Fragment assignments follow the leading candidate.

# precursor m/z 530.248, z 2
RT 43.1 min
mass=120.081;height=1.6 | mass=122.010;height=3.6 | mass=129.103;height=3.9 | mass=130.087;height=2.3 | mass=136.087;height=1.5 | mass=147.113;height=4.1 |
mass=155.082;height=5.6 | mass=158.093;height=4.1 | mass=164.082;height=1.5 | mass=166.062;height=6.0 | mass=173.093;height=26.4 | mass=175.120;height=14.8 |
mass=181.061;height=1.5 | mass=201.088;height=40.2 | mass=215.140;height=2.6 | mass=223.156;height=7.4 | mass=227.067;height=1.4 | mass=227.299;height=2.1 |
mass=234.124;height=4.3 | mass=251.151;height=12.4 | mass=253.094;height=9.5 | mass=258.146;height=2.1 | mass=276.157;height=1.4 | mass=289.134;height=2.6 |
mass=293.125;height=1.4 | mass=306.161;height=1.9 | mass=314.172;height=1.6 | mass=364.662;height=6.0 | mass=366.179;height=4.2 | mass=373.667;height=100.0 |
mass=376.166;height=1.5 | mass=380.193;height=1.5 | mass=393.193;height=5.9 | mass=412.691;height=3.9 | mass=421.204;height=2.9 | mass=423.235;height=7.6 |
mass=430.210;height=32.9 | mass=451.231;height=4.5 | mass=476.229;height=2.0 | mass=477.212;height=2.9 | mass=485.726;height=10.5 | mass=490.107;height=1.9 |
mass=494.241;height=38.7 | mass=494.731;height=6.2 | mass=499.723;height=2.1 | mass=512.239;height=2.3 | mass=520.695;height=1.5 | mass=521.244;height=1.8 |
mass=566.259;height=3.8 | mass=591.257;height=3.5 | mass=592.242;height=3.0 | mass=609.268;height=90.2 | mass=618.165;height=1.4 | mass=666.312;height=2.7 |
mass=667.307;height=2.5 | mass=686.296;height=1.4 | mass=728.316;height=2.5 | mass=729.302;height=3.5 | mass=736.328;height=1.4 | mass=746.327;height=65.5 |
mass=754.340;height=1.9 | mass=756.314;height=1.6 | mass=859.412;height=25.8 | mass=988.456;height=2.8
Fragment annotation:
175.120,y1
306.161,y2
393.193,y3
494.241,y4
609.268,y5
746.327,y6
373.667,y6²⁺
859.412,y7
430.210,y7²⁺
988.456,y8
494.731,y8²⁺
201.088,b2
314.172,b3
451.231,b4
566.259,b5
667.307,b6
754.340,b7
158.093,y1-NH3
289.134,y2-NH3
376.166,y3-NH3
476.229,y4-H2O
477.212,y4-NH3
591.257,y5-H2O
592.242,y5-NH3
728.316,y6-H2O
729.302,y6-NH3
364.662,y6-H2O²⁺
421.204,y7-H2O²⁺
485.726,y8-H2O²⁺
736.328,b7-H2O
173.093,a2
423.235,a4
521.244,parent-H2O²⁺
223.156,internal LH-CO
251.151,internal LH
253.094,internal HD
366.179,internal LHD
380.193,internal ELH
Match: AELHDTSMR
Reliability: 99%
PTMs: none | Calculated monoisotopic mass: 1058.4815 Da | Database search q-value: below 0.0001 | Termini: one end was not made by the enzyme | Residues whose order the peaks leave open: none

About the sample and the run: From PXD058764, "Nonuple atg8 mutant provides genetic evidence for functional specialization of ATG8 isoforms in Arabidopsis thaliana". Organism(s): Arabidopsis thaliana. Conditions of this sample: strain: Col-0; material: seedlings, 7-day-old; extract: streptavidin pull-down of biotinylated proteins, on-bead trypsin digest. The protein sample was treated with trypsin for digestion. MS2 spectra: HCD, acquired on Orbitrap Exploris 480.